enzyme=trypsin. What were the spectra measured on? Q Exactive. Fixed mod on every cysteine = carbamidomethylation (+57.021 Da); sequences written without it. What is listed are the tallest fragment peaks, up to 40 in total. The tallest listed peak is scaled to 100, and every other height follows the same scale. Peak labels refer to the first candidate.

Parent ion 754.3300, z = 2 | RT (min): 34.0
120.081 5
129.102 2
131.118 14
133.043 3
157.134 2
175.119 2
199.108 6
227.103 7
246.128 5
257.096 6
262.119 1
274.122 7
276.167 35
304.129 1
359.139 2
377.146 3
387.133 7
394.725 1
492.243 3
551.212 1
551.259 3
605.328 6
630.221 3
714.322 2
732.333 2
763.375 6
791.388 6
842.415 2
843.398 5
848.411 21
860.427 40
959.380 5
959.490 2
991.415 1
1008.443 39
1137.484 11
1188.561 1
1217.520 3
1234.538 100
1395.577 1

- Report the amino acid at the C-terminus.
  Residue: arginine (R).

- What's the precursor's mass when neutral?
  M = (m/z − 1.00728) × 2 = 1506.645 Da.

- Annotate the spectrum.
  175.119 y1 +R, 276.167 y2 +T, 492.243 y4 +TD, 605.328 y5 +L, 791.388 y7 +GE, 848.411 y8 +G, 1008.443 y9 +C, 1137.484 y10 +E, 1234.538 y11 +P, 274.122 b2 +IC, 991.415 y9-NH3, 1217.520 y11-NH3, 246.128 a2, 199.108 int PE-CO, 227.103 int PE, 387.133 int CPE, 630.221 int PECGGE, 133.043 immonium C(cam)

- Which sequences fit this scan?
  ICPECGGELTDTR, 99%

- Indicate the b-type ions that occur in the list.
  b2.

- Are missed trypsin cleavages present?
  No missed cleavages.

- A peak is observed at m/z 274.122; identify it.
  The peak at m/z 274.122 is b2: the first 2 residues (IC), charge 1+.

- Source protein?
  Glycine--tRNA ligase (glyQS, A0A0B7GZ58, Treponema phagedenis), residues 116 to 128.